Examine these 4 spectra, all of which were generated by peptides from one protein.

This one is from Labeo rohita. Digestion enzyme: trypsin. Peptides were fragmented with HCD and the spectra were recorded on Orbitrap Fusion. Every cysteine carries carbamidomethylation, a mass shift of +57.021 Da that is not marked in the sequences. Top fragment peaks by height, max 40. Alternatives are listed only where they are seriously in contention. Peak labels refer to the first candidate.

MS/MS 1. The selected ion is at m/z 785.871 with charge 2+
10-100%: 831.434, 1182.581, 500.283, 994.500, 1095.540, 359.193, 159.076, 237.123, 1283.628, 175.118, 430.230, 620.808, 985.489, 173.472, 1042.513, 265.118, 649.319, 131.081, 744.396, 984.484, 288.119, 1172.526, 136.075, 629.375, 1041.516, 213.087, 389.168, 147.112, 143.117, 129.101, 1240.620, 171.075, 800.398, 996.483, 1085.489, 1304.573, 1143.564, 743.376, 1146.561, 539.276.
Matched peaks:
131.081: a(2)
136.075: imm(Y)
159.076: b(2)
175.118: y(1)
237.123: int(TY-CO)
265.118: int(TY)
288.119: b(3)
389.168: b(4)
539.276: y(9)-H2O++
629.375: y(5)
744.396: y(6)
831.434: y(7)
994.500: y(8)
1095.540: y(9)
1182.581: y(10)
1283.628: y(11)
Best hit: SAETSTYSDNQIVR
Est. probability: 99%

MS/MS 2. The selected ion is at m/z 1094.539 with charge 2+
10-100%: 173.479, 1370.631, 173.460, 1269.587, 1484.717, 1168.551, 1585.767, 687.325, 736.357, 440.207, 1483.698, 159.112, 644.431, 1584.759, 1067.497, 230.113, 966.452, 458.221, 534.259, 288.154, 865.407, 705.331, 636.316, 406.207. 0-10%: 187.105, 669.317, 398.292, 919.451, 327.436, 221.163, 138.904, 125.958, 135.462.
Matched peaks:
159.112: a(2)
187.105: b(2)
230.113: int(TQ)
288.154: b(3)
406.207: y(3)
458.221: b(5)-H2O
534.259: y(4)
687.325: b(7)-H2O
705.331: b(7)
736.357: y(6)
865.407: y(7)
919.451: b(9)
966.452: y(8)
1067.497: y(9)
1168.551: y(10)
1269.587: y(11)
1370.631: y(12)
1483.698: y(13)
1584.759: y(14)
1585.767: y(14) 13C
Best hit: SVTSTQTITTTTTETTQMQK
Est. probability: 99%

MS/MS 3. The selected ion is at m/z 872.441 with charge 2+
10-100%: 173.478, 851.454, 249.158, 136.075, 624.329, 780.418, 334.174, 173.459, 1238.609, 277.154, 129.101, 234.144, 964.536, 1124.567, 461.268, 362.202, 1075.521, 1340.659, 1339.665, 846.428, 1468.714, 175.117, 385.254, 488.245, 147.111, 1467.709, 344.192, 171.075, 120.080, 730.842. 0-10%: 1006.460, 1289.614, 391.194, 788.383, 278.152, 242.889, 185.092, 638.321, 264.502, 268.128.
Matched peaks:
129.101: y(1)-H2O
136.075: imm(Y)
147.111: y(1)
234.144: y(2)
249.158: a(2)
277.154: b(2)
334.174: b(3)
344.192: y(3)-H2O
362.202: y(3)
391.194: int(YVQ)
461.268: y(4)
488.245: b(5)-H2O
624.329: y(5)
780.418: y(7)
851.454: y(8)
964.536: y(9)
1124.567: y(10)
1238.609: y(11)
1339.665: y(12)
1340.659: y(12) 13C
1467.709: y(14)
1468.714: y(14) 13C
Best hit: YLGATNCIAGVYVQSK
Est. probability: 99%

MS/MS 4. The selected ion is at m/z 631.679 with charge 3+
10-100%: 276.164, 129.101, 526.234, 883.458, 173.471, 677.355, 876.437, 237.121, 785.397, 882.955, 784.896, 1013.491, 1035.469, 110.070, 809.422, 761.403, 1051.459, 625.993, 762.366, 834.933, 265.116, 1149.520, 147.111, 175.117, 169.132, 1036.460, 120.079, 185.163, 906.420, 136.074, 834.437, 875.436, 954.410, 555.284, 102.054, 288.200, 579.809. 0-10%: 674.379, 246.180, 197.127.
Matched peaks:
110.070: imm(H)
175.117: y(1)
276.164: y(2)
555.284: y(10)-NH3++
625.993: parent-NH3+++
674.379: y(6)
761.403: y(7)
784.896: y(14)++
785.397: y(14)++ 13C
809.422: b(15)++
834.437: y(15)++
834.933: y(15)++ 13C
876.437: y(8)
882.955: y(16)++
883.458: y(16)++ 13C
1013.491: y(9)
Best hit: KPVSVQQLHDSGIIDTR
Est. probability: 99%

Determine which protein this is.
Epiplakin-like protein (ROHU_003980, A0A498NQT4).